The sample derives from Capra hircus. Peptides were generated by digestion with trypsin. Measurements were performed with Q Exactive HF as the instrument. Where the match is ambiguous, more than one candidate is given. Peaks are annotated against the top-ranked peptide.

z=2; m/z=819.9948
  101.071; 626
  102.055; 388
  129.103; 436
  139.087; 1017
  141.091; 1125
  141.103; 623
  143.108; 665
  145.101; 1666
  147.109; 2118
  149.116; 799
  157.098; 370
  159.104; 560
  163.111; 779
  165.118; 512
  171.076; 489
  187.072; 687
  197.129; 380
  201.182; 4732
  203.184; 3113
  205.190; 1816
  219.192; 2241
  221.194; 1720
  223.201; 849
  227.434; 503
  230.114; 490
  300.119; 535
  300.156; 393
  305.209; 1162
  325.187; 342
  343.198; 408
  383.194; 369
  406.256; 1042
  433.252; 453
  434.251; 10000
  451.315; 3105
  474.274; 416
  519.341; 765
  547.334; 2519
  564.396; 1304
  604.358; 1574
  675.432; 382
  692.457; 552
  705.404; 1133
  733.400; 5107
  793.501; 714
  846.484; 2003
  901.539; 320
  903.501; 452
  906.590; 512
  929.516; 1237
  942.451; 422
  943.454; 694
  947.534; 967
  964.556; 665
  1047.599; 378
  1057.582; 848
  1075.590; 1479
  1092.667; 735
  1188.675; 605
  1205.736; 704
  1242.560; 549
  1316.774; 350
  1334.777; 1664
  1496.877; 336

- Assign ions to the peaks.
  451.315 y1 +K(itraq8) | 564.396 y2 +L | 692.457 y3 +Q | 793.501 y4 +T | 906.590 y5 +L | 1092.667 y7 +GE | 1205.736 y8 +I | 434.251 b1 +(itraq8)-E | 547.334 b2 +I | 604.358 b3 +G | 733.400 b4 +E | 846.484 b5 +L | 947.534 b6 +T | 1075.590 b7 +Q | 1188.675 b8 +L | 675.432 y3-17 | 929.516 b6-18 | 1057.582 b7-18 | 406.256 a1 | 519.341 a2 | 705.404 a4 | 1047.599 a7 | 187.072 int. GE | 230.114 int. TQ | 300.156 int. IGE | 325.187 int. LTQ-18 | 343.198 int. LTQ | 101.071 Imm-Q | 102.055 Imm-E | 305.209 cleaved tag

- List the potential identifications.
  (itraq8)-EIGELTQLK(itraq8)
Posterior probability: 99%
Also possible: none in contention